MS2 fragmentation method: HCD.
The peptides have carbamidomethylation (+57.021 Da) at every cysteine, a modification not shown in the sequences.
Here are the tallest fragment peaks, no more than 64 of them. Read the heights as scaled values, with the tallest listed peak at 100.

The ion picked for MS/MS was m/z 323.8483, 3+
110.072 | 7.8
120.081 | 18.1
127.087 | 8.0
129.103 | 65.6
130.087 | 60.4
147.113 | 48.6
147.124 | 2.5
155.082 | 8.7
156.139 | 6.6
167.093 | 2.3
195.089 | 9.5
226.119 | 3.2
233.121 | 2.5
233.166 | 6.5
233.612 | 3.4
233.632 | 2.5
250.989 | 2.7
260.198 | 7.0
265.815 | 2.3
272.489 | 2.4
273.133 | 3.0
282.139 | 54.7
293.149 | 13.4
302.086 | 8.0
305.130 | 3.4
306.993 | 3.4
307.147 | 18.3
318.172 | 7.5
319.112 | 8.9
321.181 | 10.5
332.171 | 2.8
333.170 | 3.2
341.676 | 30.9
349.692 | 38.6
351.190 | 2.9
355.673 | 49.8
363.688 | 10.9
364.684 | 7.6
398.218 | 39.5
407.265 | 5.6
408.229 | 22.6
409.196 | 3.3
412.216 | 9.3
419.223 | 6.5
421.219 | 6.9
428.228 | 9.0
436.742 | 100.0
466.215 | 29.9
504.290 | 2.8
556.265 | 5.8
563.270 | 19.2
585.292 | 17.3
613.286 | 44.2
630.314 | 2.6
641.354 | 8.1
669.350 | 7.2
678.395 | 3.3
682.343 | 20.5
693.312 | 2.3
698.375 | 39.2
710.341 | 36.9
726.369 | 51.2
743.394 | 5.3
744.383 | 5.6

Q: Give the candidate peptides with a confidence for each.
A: PGHRDFIK
Reliability: 99%
Close rivals: n/a

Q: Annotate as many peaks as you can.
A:
ion	m/z
y1	147.113
y2	260.198
y3	407.265
y5	678.395
y6^2	408.229
y6^3	272.489
y7^2	436.742
b2	155.082
b5	563.270
b5^2	282.139
b6	710.341
b6^2	355.673
b7^2	412.216
y1-18	129.103
y1-17	130.087
y7-17^2	428.228
b5-18^2	273.133
b6-17	693.312
a2	127.087
a6	682.343
precursor-17^3	318.172
GH-28 internal	167.093
GH internal	195.089
GHR internal	351.190
HRD internal	409.196
GHRD internal	466.215
HRDF internal	556.265
immonium H	110.072
immonium F	120.081